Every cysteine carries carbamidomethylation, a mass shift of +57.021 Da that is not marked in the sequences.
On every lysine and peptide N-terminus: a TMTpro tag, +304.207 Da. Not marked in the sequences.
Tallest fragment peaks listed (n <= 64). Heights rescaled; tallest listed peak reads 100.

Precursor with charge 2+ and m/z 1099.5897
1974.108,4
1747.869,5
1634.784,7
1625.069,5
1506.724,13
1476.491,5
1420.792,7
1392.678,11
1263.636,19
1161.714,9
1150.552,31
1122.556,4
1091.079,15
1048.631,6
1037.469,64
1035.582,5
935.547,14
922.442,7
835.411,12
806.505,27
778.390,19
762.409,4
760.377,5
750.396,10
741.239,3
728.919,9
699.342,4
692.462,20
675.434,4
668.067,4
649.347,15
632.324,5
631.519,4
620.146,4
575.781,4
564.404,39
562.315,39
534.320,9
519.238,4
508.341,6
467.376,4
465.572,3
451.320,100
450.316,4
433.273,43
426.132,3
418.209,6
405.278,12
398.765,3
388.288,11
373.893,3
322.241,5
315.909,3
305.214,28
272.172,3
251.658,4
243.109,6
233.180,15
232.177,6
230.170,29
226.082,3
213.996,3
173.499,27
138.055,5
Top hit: QESEGSDLLENQIK - 99%
Modified residues: only the fixed ones | Monoisotopic mass: 2197.1723 Da | Precursor error: -3.4 ppm | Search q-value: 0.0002 | Precursor neutral mass: 2197.165 Da
Ion assignments:
243.109	internal NQ
305.214	tag ion
405.278	a1
433.273	b1
451.320	y1
534.320	a2
562.315	b2
564.404	y2
632.324	b3-NH3
649.347	b3
675.434	y3-NH3
692.462	y3
750.396	a4
760.377	b4-H2O
778.390	b4
806.505	y4
835.411	b5
922.442	b6
935.547	y5
1037.469	b7
1048.631	y6
1091.079	precursor-NH3 2+
1122.556	a8
1150.552	b8
1161.714	y7
1263.636	b9
1392.678	b10
1420.792	y10
1506.724	b11
1634.784	b12
1747.869	b13

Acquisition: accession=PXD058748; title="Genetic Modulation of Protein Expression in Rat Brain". Sampled organism(s): Rattus norvegicus. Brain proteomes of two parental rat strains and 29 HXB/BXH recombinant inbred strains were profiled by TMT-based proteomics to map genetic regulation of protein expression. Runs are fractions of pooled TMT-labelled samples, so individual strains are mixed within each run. Proteins were digested with trypsin. Acquisition details: instrument Orbitrap Fusion, fragmentation HCD.